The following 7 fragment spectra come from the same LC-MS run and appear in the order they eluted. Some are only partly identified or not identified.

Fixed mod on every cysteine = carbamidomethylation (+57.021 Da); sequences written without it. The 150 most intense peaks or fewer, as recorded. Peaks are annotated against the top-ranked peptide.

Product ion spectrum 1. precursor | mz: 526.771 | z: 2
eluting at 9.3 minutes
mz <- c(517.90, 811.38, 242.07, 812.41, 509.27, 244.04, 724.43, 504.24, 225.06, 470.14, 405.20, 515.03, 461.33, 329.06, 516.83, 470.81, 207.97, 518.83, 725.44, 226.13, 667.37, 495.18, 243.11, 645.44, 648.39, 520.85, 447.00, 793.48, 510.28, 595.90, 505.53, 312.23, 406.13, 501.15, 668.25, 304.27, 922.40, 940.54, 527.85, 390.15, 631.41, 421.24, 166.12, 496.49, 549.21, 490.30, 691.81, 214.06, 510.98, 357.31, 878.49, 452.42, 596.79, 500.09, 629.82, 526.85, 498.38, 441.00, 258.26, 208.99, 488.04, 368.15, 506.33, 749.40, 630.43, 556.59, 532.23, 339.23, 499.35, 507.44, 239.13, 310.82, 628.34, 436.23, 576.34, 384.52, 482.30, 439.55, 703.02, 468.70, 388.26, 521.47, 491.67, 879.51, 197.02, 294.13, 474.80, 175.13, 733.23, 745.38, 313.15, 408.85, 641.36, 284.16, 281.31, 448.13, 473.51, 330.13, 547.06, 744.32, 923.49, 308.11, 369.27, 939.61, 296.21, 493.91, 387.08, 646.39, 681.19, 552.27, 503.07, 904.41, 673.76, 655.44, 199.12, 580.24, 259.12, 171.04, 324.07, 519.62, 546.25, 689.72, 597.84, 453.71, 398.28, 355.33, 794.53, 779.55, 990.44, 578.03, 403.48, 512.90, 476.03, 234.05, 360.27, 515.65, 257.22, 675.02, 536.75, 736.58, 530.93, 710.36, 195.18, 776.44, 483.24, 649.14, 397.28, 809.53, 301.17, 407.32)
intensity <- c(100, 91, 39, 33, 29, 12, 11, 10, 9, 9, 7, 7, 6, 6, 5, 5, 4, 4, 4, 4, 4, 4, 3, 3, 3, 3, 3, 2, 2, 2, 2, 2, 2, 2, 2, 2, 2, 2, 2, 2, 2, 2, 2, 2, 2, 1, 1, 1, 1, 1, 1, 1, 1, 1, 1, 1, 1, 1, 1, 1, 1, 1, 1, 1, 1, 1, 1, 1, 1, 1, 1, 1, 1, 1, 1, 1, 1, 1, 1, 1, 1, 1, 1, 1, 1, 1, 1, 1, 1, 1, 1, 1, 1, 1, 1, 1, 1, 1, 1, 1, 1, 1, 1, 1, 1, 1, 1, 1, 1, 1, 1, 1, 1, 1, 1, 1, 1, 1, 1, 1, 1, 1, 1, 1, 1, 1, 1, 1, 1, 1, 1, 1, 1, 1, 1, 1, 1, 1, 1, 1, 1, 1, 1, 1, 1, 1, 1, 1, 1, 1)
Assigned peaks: 405.20 y3 +TER | 504.24 y4 +V | 667.37 y5 +Y | 724.43 y6 +G | 811.38 y7 +S | 470.14 y8 2+ +Q | 242.07 b2 +IQ | 329.06 b3 +S | 648.39 b6 +GYV | 793.48 y7-H2O | 225.06 b2-NH3 | 312.23 b3-NH3 | 244.04 y4-H2O 2+ or y4-NH3 2+ | 517.90 precursor-H2O 2+ | 406.13 y3 isotope | 668.25 y5 isotope | 725.44 y6 isotope | 794.53 y7-H2O isotope | 812.41 y7 isotope
Candidates, best first:
* IQSGYVTER	99%

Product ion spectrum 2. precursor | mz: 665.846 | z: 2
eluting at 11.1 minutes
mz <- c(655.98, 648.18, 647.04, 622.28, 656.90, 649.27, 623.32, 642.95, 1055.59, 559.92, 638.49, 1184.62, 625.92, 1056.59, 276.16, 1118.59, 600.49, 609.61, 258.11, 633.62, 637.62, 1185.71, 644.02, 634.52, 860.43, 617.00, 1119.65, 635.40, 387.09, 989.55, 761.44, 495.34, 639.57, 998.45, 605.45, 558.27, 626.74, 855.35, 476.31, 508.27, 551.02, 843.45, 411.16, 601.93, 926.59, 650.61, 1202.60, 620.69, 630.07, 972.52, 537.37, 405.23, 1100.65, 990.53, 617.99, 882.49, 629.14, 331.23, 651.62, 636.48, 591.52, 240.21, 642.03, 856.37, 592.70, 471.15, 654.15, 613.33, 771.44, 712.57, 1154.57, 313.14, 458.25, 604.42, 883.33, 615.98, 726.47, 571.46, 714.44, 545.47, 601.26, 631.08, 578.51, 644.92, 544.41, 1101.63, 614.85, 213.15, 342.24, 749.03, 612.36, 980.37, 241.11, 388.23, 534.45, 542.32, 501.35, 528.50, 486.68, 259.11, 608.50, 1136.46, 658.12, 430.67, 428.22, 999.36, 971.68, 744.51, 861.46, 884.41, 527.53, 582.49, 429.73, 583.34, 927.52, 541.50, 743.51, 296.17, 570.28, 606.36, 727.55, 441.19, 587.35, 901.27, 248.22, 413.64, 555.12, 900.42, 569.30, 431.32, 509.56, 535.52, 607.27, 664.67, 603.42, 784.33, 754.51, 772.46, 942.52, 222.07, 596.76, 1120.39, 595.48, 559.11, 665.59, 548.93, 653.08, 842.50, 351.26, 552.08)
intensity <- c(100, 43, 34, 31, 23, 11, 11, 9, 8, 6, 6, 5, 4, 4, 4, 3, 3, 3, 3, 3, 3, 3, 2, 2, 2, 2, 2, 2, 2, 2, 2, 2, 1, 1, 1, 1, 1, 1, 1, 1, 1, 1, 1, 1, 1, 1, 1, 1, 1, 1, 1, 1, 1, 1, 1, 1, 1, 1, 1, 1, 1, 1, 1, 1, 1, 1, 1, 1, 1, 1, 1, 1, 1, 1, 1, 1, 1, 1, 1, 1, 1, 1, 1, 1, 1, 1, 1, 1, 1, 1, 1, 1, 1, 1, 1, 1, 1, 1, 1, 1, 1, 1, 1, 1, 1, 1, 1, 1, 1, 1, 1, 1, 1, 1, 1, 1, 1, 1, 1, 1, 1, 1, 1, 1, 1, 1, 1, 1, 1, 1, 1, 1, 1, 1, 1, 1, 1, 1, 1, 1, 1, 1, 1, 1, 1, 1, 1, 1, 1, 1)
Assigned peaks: 276.16 y2 +EK | 860.43 y7 | 1118.59 y9 +EE | 559.92 y9 2+ | 609.61 y10 2+ +V | 1055.59 b9 | 1184.62 b10 +E | 258.11 y2-H2O | 600.49 y10-H2O 2+ | 861.46 y7 isotope | 1056.59 b9 isotope | 1119.65 y9 isotope | 1185.71 b10 isotope
Candidates, best first:
* LVEEVREAEEK	99%

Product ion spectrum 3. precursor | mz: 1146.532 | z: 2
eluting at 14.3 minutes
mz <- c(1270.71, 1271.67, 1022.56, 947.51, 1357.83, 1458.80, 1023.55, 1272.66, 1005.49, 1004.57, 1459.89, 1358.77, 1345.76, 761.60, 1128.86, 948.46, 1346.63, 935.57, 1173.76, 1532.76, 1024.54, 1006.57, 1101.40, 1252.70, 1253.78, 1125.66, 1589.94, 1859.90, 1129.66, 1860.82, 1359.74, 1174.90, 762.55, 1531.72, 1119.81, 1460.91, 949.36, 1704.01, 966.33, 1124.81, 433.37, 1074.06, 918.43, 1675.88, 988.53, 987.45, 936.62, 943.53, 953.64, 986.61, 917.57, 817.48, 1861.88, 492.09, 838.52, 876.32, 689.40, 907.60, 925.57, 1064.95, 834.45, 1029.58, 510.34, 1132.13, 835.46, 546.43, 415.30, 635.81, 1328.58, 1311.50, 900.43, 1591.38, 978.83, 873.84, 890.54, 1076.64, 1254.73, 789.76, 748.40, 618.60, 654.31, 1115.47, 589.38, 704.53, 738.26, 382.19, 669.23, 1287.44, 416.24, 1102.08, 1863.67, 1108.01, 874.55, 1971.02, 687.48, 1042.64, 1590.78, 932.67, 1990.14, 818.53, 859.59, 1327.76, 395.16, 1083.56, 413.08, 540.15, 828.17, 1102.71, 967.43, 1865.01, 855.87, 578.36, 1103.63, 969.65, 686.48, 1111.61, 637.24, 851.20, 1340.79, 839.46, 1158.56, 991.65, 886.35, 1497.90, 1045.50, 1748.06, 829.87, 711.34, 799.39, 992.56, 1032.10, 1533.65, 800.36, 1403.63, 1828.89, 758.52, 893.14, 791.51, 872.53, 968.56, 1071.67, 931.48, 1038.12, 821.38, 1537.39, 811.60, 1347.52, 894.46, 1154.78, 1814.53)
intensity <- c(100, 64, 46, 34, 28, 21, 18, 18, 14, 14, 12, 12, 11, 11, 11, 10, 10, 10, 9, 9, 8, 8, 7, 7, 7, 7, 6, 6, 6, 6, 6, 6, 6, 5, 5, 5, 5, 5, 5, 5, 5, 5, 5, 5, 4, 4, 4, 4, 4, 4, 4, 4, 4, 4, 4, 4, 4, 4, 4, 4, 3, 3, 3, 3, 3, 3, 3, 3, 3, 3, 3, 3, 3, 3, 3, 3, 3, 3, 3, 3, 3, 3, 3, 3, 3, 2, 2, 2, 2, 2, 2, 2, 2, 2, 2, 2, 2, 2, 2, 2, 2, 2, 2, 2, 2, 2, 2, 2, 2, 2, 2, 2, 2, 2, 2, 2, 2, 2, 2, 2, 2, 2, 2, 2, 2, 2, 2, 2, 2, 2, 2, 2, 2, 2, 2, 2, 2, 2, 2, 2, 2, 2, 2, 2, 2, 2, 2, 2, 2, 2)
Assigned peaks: 433.37 y4 | 546.43 y5 +I | 704.53 y7 +SA | 761.60 y8 +G | 890.54 y9 +E | 947.51 y10 +G | 1076.64 y11 +E | 1173.76 y12 +P | 1270.71 y13 +P | 1357.83 y14 +S | 1458.80 y15 +T | 1589.94 y16 +M | 1704.01 y17 +N | 589.38 b5 | 834.45 b7 +NM | 935.57 b8 +T | 1022.56 b9 +S | 1345.76 b12 +PPE | 1531.72 b14 +GE | 1675.88 b16 +GS | 1859.90 b18 +AI | 687.48 y7-NH3 | 1252.70 y13-H2O | 1340.79 y14-NH3 | 686.48 b6-NH3 | 817.48 b7-NH3 | 917.57 b8-H2O | 1004.57 b9-H2O | 1005.49 b9-NH3 | 1102.71 b10-NH3 | 1327.76 b12-H2O | 1971.02 b19-NH3 | 907.60 a8 | 762.55 y8 isotope | 818.53 b7-NH3 isotope | 936.62 b8 isotope | 948.46 y10 isotope | 1006.57 b9-NH3 isotope | 1023.55 b9 isotope | 1174.90 y12 isotope | 1271.67 y13 isotope | 1346.63 b12 isotope | 1358.77 y14 isotope | 1459.89 y15 isotope | 1590.78 y16 isotope | 1860.82 b18 isotope
Candidates, best first:
* KTAQCNMTSPPEGEGSAIQSAK	99%

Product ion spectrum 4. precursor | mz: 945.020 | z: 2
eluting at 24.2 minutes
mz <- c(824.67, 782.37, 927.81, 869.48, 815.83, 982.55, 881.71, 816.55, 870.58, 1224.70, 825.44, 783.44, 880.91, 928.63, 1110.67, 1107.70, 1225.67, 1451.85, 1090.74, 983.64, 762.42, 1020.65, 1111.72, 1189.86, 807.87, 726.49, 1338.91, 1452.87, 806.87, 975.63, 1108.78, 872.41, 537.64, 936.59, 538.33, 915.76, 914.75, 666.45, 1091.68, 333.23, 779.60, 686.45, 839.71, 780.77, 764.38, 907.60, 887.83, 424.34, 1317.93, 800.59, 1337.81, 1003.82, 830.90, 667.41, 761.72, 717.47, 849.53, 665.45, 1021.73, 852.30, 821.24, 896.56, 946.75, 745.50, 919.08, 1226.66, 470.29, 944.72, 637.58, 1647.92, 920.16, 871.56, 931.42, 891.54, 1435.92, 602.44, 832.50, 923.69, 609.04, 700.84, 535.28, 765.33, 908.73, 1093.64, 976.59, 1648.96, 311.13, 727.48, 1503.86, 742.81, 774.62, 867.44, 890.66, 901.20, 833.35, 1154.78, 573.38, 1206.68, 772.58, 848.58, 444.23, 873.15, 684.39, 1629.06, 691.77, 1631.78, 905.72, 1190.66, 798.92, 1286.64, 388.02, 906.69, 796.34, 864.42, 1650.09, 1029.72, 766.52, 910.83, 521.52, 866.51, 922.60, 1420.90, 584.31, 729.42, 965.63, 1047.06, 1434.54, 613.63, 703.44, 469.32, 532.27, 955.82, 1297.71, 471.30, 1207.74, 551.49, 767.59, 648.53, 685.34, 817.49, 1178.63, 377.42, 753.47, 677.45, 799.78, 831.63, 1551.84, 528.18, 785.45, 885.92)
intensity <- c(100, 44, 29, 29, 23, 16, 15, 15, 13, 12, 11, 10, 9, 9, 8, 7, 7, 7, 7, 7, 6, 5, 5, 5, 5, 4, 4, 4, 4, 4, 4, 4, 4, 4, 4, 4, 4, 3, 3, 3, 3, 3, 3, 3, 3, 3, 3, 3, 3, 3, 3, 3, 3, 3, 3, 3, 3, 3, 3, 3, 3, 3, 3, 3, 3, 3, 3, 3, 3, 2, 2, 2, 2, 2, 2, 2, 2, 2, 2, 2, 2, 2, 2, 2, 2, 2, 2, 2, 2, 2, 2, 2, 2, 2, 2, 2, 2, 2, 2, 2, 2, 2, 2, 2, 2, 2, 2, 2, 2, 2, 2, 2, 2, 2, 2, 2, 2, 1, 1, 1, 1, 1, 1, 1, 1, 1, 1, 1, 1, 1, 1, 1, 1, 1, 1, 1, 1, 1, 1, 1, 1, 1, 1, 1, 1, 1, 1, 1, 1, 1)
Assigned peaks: 333.23 y3 +ASR | 470.29 y4 +H | 782.37 y7 +PTN | 869.48 y8 +S | 982.55 y9 +L | 1110.67 y10 +Q | 1224.70 y11 +N | 1337.81 y12 +L | 1451.85 y13 +N | 1647.92 y15 +PV | 824.67 y15 2+ | 880.91 y16 2+ +L | 665.45 b6 | 779.60 b7 +N | 907.60 b8 +Q | 1020.65 b9 +L | 1107.70 b10 +S | 764.38 y7-H2O | 1093.64 y10-NH3 | 535.28 b5-NH3 | 762.42 b7-NH3 | 1090.74 b10-NH3 | 637.58 a6 | 783.44 y7 isotope | 870.58 y8 isotope | 908.73 b8 isotope | 983.64 y9 isotope | 1021.73 b9 isotope | 1091.68 b10-NH3 isotope | 1108.78 b10 isotope | 1111.72 y10 isotope | 1225.67 y11 isotope | 1452.87 y13 isotope | 1648.96 y15 isotope
Candidates, best first:
* KLPVNLNQLSPTNHASR	99%

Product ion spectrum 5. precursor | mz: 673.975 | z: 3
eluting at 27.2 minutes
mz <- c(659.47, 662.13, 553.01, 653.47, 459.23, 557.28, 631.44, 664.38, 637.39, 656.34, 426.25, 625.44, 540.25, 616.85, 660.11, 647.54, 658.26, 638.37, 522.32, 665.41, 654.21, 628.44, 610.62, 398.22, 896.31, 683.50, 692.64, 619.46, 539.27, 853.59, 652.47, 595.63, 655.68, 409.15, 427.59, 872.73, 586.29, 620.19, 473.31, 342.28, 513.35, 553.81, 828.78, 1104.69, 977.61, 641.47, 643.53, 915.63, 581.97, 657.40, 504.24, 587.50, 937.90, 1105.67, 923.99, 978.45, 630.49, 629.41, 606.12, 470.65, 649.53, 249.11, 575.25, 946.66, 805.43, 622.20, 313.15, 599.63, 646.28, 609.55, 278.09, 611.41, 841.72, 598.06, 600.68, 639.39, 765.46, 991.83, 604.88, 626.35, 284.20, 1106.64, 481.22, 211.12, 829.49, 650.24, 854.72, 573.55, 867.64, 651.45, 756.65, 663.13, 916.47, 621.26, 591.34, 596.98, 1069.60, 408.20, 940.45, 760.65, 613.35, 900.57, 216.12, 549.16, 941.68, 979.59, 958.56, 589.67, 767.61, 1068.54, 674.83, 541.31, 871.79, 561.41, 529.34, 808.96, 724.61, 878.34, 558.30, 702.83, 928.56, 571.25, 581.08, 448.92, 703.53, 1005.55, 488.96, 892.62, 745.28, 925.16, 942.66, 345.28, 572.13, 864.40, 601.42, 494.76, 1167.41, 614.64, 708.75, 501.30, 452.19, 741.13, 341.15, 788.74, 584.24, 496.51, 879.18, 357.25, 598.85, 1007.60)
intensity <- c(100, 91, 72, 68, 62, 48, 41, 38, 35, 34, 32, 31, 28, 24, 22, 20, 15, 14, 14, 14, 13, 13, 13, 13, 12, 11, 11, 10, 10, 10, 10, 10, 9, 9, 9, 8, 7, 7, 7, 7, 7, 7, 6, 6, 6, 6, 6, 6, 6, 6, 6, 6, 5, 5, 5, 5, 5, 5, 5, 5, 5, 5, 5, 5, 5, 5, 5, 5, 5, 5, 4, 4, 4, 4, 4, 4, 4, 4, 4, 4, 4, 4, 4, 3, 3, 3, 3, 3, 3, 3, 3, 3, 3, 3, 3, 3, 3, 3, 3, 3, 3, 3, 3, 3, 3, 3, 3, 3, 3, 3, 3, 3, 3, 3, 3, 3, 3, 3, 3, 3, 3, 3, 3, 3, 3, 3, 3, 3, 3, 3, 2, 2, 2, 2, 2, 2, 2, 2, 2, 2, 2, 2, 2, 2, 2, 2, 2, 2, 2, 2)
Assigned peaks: 522.32 y8 2+ | 357.25 b3 +QLD | 553.01 b9 2+ | 660.11 b11 2+ +VD
Candidates, best first:
* QLDELYTNQVDEDYFK	80%

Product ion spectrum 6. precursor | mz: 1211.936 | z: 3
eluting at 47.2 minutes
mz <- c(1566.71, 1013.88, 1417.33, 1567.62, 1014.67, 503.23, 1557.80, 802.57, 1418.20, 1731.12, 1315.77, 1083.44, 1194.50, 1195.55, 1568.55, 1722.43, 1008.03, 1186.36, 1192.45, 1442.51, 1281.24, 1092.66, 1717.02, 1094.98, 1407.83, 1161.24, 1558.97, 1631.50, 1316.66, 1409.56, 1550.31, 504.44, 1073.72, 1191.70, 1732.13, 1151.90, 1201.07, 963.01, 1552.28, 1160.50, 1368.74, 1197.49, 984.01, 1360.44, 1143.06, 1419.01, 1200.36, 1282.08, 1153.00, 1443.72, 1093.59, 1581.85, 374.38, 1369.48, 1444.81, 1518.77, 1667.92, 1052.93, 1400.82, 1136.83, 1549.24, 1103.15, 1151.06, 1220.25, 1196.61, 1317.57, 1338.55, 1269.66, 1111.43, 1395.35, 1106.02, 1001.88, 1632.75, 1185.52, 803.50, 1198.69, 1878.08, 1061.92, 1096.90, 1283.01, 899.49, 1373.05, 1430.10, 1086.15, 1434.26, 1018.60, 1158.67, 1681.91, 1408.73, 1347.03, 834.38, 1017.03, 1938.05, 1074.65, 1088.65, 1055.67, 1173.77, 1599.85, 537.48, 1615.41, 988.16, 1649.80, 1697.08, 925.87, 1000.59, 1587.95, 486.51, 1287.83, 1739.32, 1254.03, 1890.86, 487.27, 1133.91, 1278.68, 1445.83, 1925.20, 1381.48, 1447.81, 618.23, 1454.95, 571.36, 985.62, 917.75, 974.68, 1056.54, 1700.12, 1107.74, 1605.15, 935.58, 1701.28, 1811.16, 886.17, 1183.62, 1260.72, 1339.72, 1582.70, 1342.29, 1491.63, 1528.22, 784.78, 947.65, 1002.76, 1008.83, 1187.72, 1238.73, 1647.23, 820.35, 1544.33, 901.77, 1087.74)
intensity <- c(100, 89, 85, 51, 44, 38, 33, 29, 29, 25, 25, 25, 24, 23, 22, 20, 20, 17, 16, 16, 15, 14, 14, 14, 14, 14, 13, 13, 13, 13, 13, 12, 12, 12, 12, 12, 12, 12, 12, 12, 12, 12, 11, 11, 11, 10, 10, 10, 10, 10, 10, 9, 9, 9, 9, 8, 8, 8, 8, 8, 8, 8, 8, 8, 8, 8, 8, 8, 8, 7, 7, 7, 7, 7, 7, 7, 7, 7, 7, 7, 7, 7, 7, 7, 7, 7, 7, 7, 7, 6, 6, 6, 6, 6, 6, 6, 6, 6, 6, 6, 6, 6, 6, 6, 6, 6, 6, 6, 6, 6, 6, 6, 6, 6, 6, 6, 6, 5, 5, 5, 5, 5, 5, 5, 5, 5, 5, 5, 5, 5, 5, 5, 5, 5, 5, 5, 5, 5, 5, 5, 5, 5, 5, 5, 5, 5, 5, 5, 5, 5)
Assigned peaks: 374.38 y3 +AQR | 503.23 y4 +E | 618.23 y5 +D | 802.57 y7 +AL | 1073.72 y9 +RD | 935.58 y17 2+ | 984.01 y18 2+ +P | 1160.50 y21 2+ +QHS | 1360.44 y25 2+ | 1013.88 y27 3+ +RY | 1315.77 b12 | 1667.92 b15 +QHS | 1878.08 b17 +PL | 988.16 b18 2+ +P | 1094.98 b20 2+ +LT | 1281.24 b24 2+ | 1566.71 b29 2+ | 899.49 y8-H2O | 1269.66 y11-H2O | 1649.80 b15-H2O | 1136.83 b21-H2O 2+ | 1407.83 b26-H2O 2+ | 803.50 y7 isotope | 1074.65 y9 isotope
Candidates, best first:
* [Gln->pyro-Glu]-QQAVADRYSIAEQHSPLPLTTGVDRDALDEAQR	90%

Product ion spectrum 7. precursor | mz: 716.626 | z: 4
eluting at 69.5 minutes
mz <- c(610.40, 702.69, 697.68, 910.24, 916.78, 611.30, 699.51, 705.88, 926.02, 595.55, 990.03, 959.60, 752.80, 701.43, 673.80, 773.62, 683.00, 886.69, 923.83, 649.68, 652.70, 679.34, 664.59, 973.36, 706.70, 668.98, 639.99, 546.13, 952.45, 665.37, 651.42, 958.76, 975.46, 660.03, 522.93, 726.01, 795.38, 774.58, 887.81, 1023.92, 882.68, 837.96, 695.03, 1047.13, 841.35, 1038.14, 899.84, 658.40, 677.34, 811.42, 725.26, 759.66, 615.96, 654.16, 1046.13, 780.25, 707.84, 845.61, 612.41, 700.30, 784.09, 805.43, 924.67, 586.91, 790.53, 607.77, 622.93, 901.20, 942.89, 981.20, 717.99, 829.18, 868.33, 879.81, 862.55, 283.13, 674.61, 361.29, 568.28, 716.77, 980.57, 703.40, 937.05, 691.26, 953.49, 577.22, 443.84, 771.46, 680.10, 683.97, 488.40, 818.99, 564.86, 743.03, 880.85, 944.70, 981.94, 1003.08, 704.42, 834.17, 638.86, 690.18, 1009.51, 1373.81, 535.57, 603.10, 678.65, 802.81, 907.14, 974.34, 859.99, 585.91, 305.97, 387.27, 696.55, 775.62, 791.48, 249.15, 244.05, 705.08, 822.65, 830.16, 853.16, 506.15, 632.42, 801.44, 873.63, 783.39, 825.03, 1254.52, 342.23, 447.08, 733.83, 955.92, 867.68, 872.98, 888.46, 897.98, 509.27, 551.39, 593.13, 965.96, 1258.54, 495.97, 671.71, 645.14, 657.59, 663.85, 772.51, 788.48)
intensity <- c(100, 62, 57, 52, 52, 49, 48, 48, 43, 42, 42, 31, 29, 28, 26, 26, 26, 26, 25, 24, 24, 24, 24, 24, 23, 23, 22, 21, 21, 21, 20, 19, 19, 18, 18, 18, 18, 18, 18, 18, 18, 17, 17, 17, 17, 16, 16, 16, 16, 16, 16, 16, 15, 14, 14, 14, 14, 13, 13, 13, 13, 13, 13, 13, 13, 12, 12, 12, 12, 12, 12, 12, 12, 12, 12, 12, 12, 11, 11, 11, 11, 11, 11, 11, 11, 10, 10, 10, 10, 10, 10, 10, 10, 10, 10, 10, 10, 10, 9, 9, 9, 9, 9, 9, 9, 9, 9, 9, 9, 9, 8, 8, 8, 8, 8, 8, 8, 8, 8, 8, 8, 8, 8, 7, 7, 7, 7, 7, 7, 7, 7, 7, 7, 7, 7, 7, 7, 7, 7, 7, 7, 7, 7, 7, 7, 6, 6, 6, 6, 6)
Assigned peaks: 610.40 y5 | 773.62 y6 +Y | 886.69 y7 +L | 546.13 b9 2+ | 595.55 b10 2+ +V | 873.63 b16 2+ | 1046.13 b19 2+ +TML | 888.46 b7-NH3 | 611.30 y5 isotope
Candidates, best first:
* VYDREELQGVLFPAAGTMLYPPLQR	90%

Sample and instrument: This sample is of Trypanosoma brucei brucei TREU927 origin. Experimental condition: strain: TREU927; material: affinity-purified mitoribosomal small subunit assembly intermediate. The enzyme used for digestion was trypsin. For these measurements the instrument was LTQ Orbitrap Elite. Expect fragment mass errors of up to 0.5 m/z.